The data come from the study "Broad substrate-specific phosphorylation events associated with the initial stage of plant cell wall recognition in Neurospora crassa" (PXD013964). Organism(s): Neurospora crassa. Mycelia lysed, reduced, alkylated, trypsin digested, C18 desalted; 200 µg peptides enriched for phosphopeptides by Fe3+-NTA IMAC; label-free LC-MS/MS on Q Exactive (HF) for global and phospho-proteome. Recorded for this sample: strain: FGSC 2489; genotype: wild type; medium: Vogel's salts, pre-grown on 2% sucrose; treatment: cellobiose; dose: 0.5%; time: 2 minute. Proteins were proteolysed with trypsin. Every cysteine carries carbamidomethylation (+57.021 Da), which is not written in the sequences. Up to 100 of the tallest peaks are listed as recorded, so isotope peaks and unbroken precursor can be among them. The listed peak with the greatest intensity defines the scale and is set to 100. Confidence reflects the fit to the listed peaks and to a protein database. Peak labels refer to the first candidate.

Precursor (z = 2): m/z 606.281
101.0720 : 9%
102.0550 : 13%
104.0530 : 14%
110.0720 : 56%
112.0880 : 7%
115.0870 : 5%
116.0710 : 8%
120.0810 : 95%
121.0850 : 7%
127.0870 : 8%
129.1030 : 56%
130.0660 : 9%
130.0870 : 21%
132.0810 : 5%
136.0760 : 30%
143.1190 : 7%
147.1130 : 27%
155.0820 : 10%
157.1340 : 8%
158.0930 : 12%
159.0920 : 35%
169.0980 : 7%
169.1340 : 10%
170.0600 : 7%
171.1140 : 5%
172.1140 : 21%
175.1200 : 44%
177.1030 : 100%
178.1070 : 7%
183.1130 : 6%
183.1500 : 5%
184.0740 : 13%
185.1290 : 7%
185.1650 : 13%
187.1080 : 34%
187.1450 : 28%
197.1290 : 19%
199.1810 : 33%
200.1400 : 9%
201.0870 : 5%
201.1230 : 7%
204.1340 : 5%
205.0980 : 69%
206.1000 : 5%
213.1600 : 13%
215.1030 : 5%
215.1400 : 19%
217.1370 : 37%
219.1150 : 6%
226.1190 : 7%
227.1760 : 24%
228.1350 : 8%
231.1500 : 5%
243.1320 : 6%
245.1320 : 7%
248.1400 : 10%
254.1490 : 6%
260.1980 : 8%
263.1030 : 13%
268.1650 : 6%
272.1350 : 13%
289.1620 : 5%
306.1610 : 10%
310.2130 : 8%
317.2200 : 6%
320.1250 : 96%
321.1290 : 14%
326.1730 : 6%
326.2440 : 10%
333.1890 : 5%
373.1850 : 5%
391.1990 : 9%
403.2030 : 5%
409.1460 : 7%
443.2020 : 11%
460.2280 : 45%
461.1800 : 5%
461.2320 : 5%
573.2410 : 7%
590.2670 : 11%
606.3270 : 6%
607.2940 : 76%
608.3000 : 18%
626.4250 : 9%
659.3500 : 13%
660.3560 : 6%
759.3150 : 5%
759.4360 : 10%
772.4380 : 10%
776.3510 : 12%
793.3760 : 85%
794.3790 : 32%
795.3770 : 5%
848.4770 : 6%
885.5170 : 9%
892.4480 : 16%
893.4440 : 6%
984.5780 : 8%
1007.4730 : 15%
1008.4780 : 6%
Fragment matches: 175.1200 (y1 +R), 289.1620 (y2 +N), 403.2030 (y3 +N), 460.2280 (y4 +G), 793.3760 (y6 +WF), 892.4480 (y7 +V), 1007.4730 (y8 +D), 205.0980 (b2 +GF), 320.1250 (b3 +D), 158.0930 (y1-NH3), 272.1350 (y2-NH3), 443.2020 (y4-NH3), 590.2670 (y5-NH3), 776.3510 (y6-NH3), 177.1030 (a2), 187.1080 (int. DV-CO), 215.1030 (int. DV), 263.1030 (int. FD), 112.0880 (imm. R-NH3), 120.0810 (imm. F), 159.0920 (imm. W), 121.0850 (imm. F iso1), 178.1070 (a2 iso1), 206.1000 (b2 iso1), 321.1290 (b3 iso1), 461.2320 (y4 iso1), 794.3790 (y6 iso1), 795.3770 (y6 iso2), 893.4440 (y7 iso1), 1008.4780 (y8 iso1)
Best hit: GFDVWFGNNR
Probability correct: 99%
Runners-up: none
Calculated mass: 1210.5520 Da
Backbone bonds with an ion: 7 of 9
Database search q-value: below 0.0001
Protein: Triacylglycerol lipase (NCU02148, Q7SER8)
Protein positions: 164-173
Measured neutral mass: 1210.547 Da
Residues the ladder does not order: G1-F2, W5-F6